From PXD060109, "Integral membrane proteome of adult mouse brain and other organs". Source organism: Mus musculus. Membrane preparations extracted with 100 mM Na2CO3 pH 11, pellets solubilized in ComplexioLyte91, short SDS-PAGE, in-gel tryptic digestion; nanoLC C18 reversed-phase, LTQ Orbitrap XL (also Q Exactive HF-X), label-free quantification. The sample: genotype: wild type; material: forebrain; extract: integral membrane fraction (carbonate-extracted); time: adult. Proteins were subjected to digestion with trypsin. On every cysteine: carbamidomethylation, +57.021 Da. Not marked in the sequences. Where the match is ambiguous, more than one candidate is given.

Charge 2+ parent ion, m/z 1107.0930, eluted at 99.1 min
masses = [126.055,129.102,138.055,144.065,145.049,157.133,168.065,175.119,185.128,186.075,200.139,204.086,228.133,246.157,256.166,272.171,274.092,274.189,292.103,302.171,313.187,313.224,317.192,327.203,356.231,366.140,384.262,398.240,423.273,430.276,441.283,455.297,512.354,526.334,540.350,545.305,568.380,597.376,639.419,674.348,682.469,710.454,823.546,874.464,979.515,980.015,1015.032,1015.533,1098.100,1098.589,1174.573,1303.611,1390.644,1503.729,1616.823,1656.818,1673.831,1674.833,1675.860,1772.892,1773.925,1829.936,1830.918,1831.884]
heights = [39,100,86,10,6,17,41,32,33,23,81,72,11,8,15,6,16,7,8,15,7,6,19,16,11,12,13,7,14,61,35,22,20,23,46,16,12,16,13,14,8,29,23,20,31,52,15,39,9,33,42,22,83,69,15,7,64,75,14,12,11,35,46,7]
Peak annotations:
- 175.119: y1 +R
- 246.157: y2 +A
- 317.192: y3 +A
- 430.276: y4 +I
- 545.305: y5 +D
- 674.348: y6 +E
- 874.464: y8 +TV
- 1174.573: y11 +GNE
- 1303.611: y12 +E
- 1390.644: y13 +S
- 1503.729: y14 +I
- 1616.823: y15 +I
- 1673.831: y16 +G
- 1772.892: y17 +V
- 1829.936: y18 +G
- 979.515: y19(2+) +K
- 1015.032: y20(2+) +A
- 185.128: b2 +AI
- 256.166: b3 +A
- 384.262: b4 +K
- 441.283: b5 +G
- 540.350: b6 +V
- 597.376: b7 +G
- 710.454: b8 +I
- 823.546: b9 +I
- 1656.818: y16-17
- 423.273: b5-18
- 157.133: a2
- 512.354: a6
- 1098.100: precursor-18(2+)
- 1098.589: precursor-17(2+)
- 200.139: internal AK
- 313.224: internal IAK
- 327.203: internal GVGI
- 356.231: internal AKGV
- 980.015: y19(2+) M+1
- 1674.833: y16 M+1
Candidates:
- AIAKGVGIISEGNETVEDIAAR (high)
Modified residues: none | Theoretical neutral mass: 2212.1699 Da | Measured neutral mass: 2212.171 Da